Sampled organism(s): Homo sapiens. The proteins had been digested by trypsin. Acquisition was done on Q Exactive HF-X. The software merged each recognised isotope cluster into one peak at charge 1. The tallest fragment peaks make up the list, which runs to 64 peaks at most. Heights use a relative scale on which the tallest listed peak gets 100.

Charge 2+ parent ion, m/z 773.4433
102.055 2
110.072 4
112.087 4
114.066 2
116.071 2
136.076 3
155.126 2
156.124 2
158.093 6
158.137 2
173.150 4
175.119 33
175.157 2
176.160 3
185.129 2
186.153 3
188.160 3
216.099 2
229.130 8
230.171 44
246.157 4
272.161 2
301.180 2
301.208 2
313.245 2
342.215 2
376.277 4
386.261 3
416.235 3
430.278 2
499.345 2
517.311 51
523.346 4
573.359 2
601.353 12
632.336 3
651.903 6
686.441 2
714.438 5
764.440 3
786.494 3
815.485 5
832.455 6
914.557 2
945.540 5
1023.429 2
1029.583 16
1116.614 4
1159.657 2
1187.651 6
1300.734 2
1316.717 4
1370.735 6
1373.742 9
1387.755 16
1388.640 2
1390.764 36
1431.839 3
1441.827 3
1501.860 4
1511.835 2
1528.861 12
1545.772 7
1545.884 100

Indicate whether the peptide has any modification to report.
Yes. Mods: a TMT 6/10/11-plex tag on K3.

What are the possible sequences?
#1 NEK[+229.1629]LTVDSAIAR - 0.99

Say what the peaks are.
y1 = 175.119; y2 = 246.157; y4 = 430.278; y5 = 517.311; y6 = 632.336; y8 = 832.455; y9 = 945.540; y10++ = 651.903; y11 = 1431.839; b3 = 601.353; b4 = 714.438; b5 = 815.485; b6 = 914.557; b7 = 1029.583; b8 = 1116.614; b9 = 1187.651; b10 = 1300.734; y1-NH3 = 158.093; y2-NH3 = 229.130; y3-NH3 = 342.215; a2 = 216.099; a3 = 573.359; a4 = 686.441; a9 = 1159.657; precursor-H2O++ = 764.440; precursor = 1545.884; internal SAI = 272.161; imm E = 102.055; imm R-NH3 = 112.087; tag ion = 230.171

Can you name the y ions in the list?
y1, y2, y4, y5, y6, y8, y9, y10 and y11.